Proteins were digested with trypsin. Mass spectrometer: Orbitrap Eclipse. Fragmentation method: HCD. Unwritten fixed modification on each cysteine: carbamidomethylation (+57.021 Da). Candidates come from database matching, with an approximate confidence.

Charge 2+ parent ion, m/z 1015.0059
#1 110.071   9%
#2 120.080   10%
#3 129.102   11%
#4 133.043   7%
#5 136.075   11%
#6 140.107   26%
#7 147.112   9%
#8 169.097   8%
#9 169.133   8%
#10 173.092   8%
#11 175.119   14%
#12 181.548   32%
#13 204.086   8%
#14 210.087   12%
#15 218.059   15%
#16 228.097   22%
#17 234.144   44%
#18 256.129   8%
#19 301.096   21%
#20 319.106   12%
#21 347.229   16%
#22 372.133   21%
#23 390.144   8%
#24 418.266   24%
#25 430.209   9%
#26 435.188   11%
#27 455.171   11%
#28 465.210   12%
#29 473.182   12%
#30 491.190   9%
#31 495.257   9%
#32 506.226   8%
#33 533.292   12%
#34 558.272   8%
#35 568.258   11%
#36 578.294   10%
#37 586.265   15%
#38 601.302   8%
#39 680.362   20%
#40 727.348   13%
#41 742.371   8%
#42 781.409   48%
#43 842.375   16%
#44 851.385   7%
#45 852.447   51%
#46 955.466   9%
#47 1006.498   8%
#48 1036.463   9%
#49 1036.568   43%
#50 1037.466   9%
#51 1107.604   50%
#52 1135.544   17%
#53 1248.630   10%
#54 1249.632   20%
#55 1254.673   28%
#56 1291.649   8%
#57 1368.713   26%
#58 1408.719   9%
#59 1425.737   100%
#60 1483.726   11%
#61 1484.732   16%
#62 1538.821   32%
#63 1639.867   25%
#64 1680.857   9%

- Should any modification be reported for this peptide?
  Yes, it carries propionylation on K11.

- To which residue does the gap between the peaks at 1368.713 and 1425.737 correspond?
  The distance between the peaks is 57.024, which fits the residue mass of glycine (G), 57.021.

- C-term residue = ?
  Lysine, i.e. K.

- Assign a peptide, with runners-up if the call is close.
  GCTATLGNFAK(prop)ATFDAISK
Est. probability: 90%
Could also be: none found

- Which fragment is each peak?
  147.112: y1 | 234.144: y2 | 347.229: y3 | 418.266: y4 | 533.292: y5 | 680.362: y6 | 781.409: y7 | 852.447: y8 | 1036.568: y9 | 1107.604: y10 | 1254.673: y11 | 1368.713: y12 | 1425.737: y13 | 1538.821: y14 | 1639.867: y15 | 218.059: b2 | 319.106: b3 | 390.144: b4 | 491.190: b5 | 129.102: y1-H2O | 1408.719: y13-NH3 | 301.096: b3-H2O | 372.133: b4-H2O | 473.182: b5-H2O | 586.265: b6-H2O | 1006.498: precursor-NH3²⁺ | 173.092: internal-TA | 435.188: internal-ATFD | 120.080: imm F | 133.043: imm C(cam)

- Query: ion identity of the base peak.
  Ion: y13. m/z: 1425.737. Corresponds to the last 13 residues (GNFAKATFDAISK), charge 1+.

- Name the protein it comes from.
  Small ribosomal subunit protein uS5 (RPS2, P15880, Homo sapiens), residues 228 to 246.